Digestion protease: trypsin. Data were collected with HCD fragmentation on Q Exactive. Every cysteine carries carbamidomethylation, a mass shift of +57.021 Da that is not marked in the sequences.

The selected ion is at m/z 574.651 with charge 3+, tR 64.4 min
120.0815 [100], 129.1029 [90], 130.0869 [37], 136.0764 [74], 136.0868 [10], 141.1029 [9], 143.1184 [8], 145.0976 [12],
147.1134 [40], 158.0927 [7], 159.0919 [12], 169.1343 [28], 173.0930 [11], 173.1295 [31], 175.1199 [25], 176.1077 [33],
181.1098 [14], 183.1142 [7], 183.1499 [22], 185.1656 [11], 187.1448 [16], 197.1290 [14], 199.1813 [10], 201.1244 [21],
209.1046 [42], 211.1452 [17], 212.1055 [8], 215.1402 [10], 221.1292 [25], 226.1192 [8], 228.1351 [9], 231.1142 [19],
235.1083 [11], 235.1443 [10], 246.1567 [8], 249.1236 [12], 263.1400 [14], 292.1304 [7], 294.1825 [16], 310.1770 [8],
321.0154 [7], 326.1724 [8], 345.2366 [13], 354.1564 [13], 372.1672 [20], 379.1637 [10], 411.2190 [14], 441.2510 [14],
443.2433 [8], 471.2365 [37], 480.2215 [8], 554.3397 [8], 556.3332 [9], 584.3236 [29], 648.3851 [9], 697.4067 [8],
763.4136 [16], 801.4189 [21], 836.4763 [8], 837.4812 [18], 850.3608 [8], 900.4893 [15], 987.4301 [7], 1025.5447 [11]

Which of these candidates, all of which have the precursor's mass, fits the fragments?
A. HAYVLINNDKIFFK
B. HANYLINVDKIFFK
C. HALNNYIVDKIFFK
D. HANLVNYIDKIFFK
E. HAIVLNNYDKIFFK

Result: A, HAYVLINNDKIFFK. b and y ions that find a matching peak: 11 for A, 6 for B, 6 for C, 6 for D and 7 for E.

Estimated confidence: very strong
Interpreted peaks:
* 120.0815 = Imm-F
* 129.1029 = y1-H2O
* 130.0869 = y1-NH3
* 136.0764 = Imm-Y
* 147.1134 = y1
* 181.1098 = a2
* 209.1046 = b2
* 221.1292 = y3²⁺
* 228.1351 = int IN
* 235.1083 = int AY
* 235.1443 = int YV-CO
* 263.1400 = int YV
* 294.1825 = y2
* 354.1564 = b3-H2O
* 372.1672 = b3
* 441.2510 = y3
* 443.2433 = a4
* 471.2365 = b4
* 554.3397 = y4
* 584.3236 = b5
* 697.4067 = b6
* 1025.5447 = y8